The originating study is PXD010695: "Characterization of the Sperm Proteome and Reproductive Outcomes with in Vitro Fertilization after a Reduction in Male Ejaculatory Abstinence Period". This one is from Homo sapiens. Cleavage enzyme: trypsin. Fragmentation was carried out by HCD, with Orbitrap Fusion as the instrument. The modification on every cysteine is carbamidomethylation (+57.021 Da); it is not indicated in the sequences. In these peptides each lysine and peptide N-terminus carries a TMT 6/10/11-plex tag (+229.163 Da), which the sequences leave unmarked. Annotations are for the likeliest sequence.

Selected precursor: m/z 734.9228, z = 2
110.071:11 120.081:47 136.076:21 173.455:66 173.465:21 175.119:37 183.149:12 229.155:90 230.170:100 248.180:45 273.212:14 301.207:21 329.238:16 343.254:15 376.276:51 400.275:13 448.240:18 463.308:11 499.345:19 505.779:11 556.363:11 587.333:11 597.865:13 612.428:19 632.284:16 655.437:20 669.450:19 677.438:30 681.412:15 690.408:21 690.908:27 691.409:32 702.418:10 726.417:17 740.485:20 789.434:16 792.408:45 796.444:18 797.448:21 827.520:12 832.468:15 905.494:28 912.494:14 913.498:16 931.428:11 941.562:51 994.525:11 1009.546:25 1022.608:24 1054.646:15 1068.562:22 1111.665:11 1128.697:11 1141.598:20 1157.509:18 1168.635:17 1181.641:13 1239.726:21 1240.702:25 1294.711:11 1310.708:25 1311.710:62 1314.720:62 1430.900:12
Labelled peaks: 230.170 = whole tag; 120.081 = immonium F; 792.408 = b5; 175.119 = y1; 677.438 = y5; 905.494 = b6; 1068.562 = b7; 136.076 = immonium Y; 301.207 = b1; 1168.635 = y9; 273.212 = a1; 1181.641 = b8
Candidate: AFQTDLYLLR
ID confidence: 99%
Formula: C66[13C]4H110N15[15N]O18
Calculated monoisotopic mass: 1467.8289 Da
Precursor mass error: +1.5 ppm
Intensity explained: 25%
Bonds covered: 6 of 9
Protein match: BBSome complex member BBS1 (BBS1, Q8NFJ9)
Neutral mass: 1467.831 Da